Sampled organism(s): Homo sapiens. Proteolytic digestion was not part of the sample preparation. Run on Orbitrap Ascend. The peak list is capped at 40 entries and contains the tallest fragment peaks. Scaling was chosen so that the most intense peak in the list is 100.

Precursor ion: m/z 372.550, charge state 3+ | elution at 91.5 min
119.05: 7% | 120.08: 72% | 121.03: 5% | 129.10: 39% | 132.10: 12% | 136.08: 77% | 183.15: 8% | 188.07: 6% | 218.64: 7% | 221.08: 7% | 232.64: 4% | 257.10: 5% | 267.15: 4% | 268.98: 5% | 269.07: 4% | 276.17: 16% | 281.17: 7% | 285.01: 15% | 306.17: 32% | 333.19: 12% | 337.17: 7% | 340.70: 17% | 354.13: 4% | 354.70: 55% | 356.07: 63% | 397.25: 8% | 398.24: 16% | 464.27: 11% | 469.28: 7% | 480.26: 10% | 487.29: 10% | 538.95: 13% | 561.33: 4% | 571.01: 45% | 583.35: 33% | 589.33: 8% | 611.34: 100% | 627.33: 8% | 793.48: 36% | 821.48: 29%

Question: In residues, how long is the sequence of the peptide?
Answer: Number of residues: 9.

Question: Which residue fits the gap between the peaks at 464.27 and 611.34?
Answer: The interval measures 147.07 and matches phenylalanine (F), residue mass 147.07.

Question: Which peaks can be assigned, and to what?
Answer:
y(1): 132.10
b(4): 464.27
b(4)^2+: 232.64
b(5): 611.34
b(5)^2+: 306.17
b(6)^2+: 354.70
b(7): 821.48
a(5): 583.35
a(7): 793.48
imm(F): 120.08
imm(Y): 136.08

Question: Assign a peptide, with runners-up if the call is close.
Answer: HRAVFPIYL
Est. probability: 99%

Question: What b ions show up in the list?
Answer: b4, b5, b6 and b7.

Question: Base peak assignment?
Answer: The ion b(5) gives the peak at m/z 611.34; it corresponds to the first 5 residues (HRAVF), charge 1+.

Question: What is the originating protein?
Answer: WASH complex subunit 4 (WASHC4, Q2M389), residues 609 to 617.